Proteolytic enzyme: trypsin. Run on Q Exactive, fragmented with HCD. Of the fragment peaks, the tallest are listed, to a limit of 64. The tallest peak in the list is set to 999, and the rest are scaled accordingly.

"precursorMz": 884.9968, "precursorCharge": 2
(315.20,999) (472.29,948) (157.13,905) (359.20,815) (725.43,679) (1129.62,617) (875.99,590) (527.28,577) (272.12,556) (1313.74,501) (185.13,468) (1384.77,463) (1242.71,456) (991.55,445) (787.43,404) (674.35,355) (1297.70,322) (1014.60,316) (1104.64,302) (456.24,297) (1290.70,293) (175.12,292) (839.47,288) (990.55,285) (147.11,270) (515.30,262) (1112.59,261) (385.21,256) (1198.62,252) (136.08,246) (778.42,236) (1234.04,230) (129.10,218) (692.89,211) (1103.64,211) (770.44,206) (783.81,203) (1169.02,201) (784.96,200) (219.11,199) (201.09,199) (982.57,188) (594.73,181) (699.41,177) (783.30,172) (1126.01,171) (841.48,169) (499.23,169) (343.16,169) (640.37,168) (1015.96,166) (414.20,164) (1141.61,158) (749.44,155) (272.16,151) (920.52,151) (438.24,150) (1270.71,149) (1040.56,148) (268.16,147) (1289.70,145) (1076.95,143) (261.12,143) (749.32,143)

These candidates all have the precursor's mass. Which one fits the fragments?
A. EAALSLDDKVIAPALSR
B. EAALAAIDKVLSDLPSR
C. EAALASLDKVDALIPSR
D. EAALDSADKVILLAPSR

Answer B: EAALAAIDKVLSDLPSR.

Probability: 99%
Annotated peaks: 157.13 -> internal-AL-CO | 175.12 -> y1 | 185.13 -> internal-AL | 201.09 -> b2 | 272.12 -> b3 | 359.20 -> y3 | 385.21 -> b4 | 438.24 -> b5-H2O | 456.24 -> b5 | 472.29 -> y4 | 527.28 -> b6 | 640.37 -> b7 | 674.35 -> y6 | 692.89 -> y13++ | 749.44 -> y14++ | 784.96 -> y15++ | 787.43 -> y7 | 875.99 -> p-H2O++ | 1014.60 -> y9 | 1112.59 -> y10-NH3 | 1129.62 -> y10 | 1242.71 -> y11 | 1297.70 -> b13 | 1313.74 -> y12 | 1384.77 -> y13
Probable second peptide in the scan: EDMPYLPDGTPVDIC[Carbamidomethyl]LNPLGVPSR (3+, m/z 885.77): 515.30 -> y5 | 725.43 -> y7 | 749.32 -> b6 | 839.47 -> y8